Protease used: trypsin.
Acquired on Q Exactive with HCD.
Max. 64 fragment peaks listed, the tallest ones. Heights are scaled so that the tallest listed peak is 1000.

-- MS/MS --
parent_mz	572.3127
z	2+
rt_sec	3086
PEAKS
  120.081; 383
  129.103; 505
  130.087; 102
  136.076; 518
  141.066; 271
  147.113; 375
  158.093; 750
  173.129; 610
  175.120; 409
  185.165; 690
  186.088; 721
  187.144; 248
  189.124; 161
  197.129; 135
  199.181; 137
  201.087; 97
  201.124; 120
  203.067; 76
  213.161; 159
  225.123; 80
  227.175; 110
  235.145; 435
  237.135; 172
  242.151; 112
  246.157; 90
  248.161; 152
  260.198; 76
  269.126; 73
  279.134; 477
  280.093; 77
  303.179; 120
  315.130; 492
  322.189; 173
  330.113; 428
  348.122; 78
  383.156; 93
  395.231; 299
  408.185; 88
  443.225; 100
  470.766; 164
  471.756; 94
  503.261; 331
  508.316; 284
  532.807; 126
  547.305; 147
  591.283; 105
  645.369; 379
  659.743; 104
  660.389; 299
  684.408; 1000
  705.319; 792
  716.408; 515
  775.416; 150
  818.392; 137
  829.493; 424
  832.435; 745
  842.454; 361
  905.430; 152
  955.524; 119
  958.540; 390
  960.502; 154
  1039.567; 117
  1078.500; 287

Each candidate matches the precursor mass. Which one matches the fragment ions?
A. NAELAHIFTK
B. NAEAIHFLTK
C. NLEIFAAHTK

Select A (NAELAHIFTK).

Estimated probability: 0.99
Peak identities:
  147.113 y1
  248.161 y2
  395.231 y3
  508.316 y4
  645.369 y5
  716.408 y6
  829.493 y7
  958.540 y8
  186.088 b2
  315.130 b3
  129.103 y1-18
  130.087 y1-17
  470.766 y8-18^2
  158.093 a2
  322.189 int. LAH
  120.081 imm F
Probably mixed in: QISNLQQSISDAEQR (3+, m/z 572.95): y1 175.120, b2 242.151, y2 303.179, b4 443.225, y4 503.261, y6 705.319, y8 905.430